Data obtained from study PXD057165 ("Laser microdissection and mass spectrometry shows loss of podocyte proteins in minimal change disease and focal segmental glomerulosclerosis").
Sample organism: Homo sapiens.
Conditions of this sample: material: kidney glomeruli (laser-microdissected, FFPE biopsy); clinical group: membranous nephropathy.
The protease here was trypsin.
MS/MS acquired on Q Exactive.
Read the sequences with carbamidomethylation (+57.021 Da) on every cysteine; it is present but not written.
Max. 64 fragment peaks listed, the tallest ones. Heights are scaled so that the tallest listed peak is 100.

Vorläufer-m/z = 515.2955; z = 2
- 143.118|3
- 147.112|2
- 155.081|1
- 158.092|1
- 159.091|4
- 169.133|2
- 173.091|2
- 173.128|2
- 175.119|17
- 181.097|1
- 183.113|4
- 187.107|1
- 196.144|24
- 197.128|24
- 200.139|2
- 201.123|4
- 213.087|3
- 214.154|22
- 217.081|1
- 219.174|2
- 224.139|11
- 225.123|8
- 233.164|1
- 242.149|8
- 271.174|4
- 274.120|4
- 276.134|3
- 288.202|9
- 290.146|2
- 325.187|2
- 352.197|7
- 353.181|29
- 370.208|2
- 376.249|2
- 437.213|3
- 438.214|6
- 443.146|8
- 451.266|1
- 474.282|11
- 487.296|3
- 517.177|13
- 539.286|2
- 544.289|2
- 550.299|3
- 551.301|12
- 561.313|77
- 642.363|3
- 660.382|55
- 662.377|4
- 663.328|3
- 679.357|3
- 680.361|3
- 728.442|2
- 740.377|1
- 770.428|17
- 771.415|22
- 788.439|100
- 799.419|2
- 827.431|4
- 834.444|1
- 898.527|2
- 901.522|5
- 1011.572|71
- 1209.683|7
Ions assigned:
175.119  y1 +R
288.202  y2 +L
474.282  y3 +W
561.313  y4 +S
660.382  y5 +V
788.439  y6 +Q
901.522  y7 +I
451.266  y7^2
242.149  b2 +QI
370.208  b3 +Q
158.092  y1-NH3
271.174  y2-NH3
544.289  y4-NH3
770.428  y6-H2O
771.415  y6-NH3
224.139  b2-H2O
225.123  b2-NH3
352.197  b3-H2O
353.181  b3-NH3
539.286  b5-NH3
214.154  a2
187.107  internal-VS
274.120  internal-SW
159.091  Imm-W
Sequence: QIQVSWLR, 0.99
Intensity explained: 63%; Bonds covered: 7 of 7; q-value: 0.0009; Protein's organism: Homo sapiens; Observed mass: 1028.576 Da